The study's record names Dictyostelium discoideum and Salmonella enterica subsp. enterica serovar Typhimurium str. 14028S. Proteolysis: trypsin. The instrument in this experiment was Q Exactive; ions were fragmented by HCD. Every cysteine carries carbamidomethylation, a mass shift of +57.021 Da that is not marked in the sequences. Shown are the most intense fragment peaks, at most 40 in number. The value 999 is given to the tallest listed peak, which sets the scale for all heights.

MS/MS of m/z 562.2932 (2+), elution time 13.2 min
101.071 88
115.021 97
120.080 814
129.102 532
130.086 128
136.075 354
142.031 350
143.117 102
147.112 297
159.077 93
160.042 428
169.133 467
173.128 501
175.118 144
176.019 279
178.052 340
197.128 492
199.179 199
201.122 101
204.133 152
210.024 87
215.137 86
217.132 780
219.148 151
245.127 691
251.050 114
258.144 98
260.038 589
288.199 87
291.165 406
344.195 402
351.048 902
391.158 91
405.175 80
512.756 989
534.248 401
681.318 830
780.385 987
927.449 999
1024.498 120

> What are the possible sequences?
* VPFVFNESGK, 0.99

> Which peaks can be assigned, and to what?
m/z 147.112: y1
m/z 204.133: y2
m/z 291.165: y3
m/z 534.248: y5
m/z 681.318: y6
m/z 780.385: y7
m/z 927.449: y8
m/z 1024.498: y9
m/z 512.756: y9^2+
m/z 197.128: b2
m/z 344.195: b3
m/z 129.102: y1-18
m/z 130.086: y1-17
m/z 169.133: a2
m/z 217.132: internal PF-28
m/z 245.127: internal PF
m/z 391.158: internal FNE
m/z 120.080: imm. F

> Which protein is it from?
Cysteine--tRNA ligase, cytoplasmic (cysS, Q54KR1, Dictyostelium discoideum), residues 47 to 56.

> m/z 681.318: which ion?
m/z 681.318 corresponds to y6, i.e. the last 6 residues (FNESGK), charge 1+.

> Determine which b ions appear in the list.
b2 and b3.

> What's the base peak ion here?
The ion observed at m/z 927.449 is y8. It represents the last 8 residues (FVFNESGK), charge 1+.